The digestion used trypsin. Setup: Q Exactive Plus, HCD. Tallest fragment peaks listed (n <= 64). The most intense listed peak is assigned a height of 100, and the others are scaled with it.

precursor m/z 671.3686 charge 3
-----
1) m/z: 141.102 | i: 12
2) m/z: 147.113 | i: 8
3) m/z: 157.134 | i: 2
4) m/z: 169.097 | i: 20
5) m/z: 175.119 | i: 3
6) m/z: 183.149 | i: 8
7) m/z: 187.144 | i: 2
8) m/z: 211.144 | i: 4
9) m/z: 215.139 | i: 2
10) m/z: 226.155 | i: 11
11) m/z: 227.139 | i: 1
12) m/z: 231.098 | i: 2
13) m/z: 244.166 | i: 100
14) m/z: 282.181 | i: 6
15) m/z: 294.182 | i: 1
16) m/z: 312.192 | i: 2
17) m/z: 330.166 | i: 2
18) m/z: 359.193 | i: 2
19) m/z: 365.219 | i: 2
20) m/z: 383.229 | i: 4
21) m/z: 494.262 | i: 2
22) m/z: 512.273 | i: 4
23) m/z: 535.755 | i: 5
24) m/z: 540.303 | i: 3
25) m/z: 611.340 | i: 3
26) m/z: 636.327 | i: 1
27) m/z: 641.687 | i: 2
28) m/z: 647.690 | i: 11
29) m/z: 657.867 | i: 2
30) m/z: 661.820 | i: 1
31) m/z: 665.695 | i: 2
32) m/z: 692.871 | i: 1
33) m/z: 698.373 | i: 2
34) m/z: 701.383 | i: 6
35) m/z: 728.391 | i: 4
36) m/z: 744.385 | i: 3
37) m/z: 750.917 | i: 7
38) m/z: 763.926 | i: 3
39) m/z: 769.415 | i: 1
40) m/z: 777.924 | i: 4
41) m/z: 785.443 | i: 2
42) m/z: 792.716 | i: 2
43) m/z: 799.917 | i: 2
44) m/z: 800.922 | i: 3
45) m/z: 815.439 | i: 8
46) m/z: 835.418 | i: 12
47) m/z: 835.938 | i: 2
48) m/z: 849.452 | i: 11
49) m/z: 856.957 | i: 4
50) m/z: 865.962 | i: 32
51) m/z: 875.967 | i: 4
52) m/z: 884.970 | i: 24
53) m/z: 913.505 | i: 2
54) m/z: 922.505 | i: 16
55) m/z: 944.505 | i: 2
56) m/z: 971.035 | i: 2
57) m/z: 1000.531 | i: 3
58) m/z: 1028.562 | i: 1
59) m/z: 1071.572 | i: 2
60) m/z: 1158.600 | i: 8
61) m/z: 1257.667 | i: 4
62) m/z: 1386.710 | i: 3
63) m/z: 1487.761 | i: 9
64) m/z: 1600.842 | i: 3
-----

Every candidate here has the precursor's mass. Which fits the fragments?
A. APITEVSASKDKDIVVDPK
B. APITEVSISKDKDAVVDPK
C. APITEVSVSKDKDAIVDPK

A, namely APITEVSASKDKDIVVDPK.

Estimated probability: 0.99
Explained peaks: 147.113 y1 +K; 244.166 y2 +P; 359.193 y3 +D; 785.443 y7; 1028.562 y9 +DK; 657.867 y12^2 +ASK; 701.383 y13^2 +S; 750.917 y14^2 +V; 815.439 y15^2 +E; 865.962 y16^2 +T; 922.505 y17^2 +I; 971.035 y18^2 +P; 647.690 y18^3; 169.097 b2 +AP; 282.181 b3 +I; 383.229 b4 +T; 512.273 b5 +E; 611.340 b6 +V; 698.373 b7 +S; 769.415 b8 +A; 728.391 b14^2; 777.924 b15^2 +V; 884.970 b17^2 +VD; 226.155 y2-H2O; 227.139 y2-NH3; 540.303 y5-NH3; 692.871 y13-NH3^2; 856.957 y16-H2O^2; 913.505 y17-H2O^2; 365.219 b4-H2O; 494.262 b5-H2O; 875.967 b17-H2O^2; 141.102 a2; 665.695 prec-NH3^3; 183.149 internal PI-CO; 187.144 internal IT-CO; 211.144 internal PI; 215.139 internal IT; 231.098 internal TE; 294.182 internal PIT-H2O; 312.192 internal PIT; 330.166 internal TEV